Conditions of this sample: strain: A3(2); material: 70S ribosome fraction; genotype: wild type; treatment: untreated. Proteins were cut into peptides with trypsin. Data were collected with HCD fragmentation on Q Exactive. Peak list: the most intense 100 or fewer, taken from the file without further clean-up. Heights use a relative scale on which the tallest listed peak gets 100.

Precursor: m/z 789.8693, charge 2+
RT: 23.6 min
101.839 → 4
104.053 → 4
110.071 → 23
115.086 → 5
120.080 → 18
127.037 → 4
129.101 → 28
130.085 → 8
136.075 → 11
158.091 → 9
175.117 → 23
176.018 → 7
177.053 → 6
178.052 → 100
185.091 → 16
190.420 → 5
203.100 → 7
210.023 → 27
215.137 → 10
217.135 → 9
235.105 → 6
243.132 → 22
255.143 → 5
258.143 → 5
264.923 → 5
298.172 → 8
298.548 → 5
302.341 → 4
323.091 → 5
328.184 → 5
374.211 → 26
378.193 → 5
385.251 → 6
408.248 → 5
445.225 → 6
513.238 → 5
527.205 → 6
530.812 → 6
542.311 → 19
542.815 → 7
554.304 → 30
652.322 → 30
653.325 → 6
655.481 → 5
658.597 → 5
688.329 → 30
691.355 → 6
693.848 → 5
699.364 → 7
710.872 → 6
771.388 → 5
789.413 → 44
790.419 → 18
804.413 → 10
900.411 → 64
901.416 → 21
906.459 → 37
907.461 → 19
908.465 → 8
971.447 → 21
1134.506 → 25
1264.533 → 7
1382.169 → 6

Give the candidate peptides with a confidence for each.
TTLEYAPDQADQAR 0.99

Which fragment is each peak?
y_1: 175.117
y_3: 374.211
y_6: 688.329
y_8: 900.411
y_9: 971.447
y_10: 1134.506
b_2: 203.100
b_4: 445.225
y_1-NH3: 158.091
b_2-H2O: 185.091
b_3-H2O: 298.172
PDQAD internal: 527.205
Imm-Y: 136.075
y_8 13C: 901.416